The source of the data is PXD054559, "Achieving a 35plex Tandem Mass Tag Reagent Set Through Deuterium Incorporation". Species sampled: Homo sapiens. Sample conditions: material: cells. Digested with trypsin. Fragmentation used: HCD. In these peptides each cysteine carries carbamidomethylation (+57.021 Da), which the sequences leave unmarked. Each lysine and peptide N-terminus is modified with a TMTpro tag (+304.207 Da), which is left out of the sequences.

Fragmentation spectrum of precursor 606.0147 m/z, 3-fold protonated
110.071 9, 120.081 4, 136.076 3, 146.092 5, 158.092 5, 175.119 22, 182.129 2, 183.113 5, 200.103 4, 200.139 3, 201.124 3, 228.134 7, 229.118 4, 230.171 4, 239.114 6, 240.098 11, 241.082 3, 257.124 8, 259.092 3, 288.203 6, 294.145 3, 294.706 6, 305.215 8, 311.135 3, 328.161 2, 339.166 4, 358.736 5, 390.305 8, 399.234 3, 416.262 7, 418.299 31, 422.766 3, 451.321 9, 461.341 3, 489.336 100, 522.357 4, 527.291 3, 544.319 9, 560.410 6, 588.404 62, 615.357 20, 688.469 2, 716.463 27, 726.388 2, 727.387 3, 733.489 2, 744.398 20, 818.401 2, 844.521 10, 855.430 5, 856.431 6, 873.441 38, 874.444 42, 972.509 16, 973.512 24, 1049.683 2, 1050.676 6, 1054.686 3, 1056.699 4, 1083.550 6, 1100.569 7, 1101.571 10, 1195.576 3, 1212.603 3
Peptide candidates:
1. LAVQQVEEAQQLR (confidence 0.99)
Chemical formula: C72[13C]7H135N21[15N]2O25; Theoretical neutral mass: 1815.0175 Da; Mass error: +2.6 ppm; Intensity explained: 77%; Protein: Golgi integral membrane protein 4 (GOLIM4, O00461); Position in protein: 416-428; Species: Homo sapiens
Explained peaks:
m/z 489.336: b2
m/z 588.404: b3
m/z 874.444: y7 iso1
m/z 873.441: y7
m/z 418.299: b1
m/z 716.463: b4
m/z 175.119: y1
m/z 615.357: y5
m/z 744.398: y6
m/z 972.509: y8
m/z 844.521: b5
m/z 544.319: y4
m/z 257.124: QQ internal
m/z 390.305: a1
m/z 305.215: cleaved tag
m/z 228.134: VQ internal
m/z 416.262: y3
m/z 1100.569: y9
m/z 288.203: y2
m/z 560.410: a3
m/z 1083.550: y9-NH3
m/z 855.430: y7-H2O
m/z 158.092: y1-NH3
m/z 200.103: AQ internal
m/z 229.118: VE internal
m/z 461.341: a2
m/z 259.092: EE internal
m/z 200.139: VQ-CO internal
m/z 241.082: EE-H2O internal
m/z 201.124: VE-CO internal
m/z 399.234: y3-NH3
m/z 527.291: y4-NH3
m/z 688.469: a4
m/z 726.388: y6-H2O
m/z 328.161: AQQ internal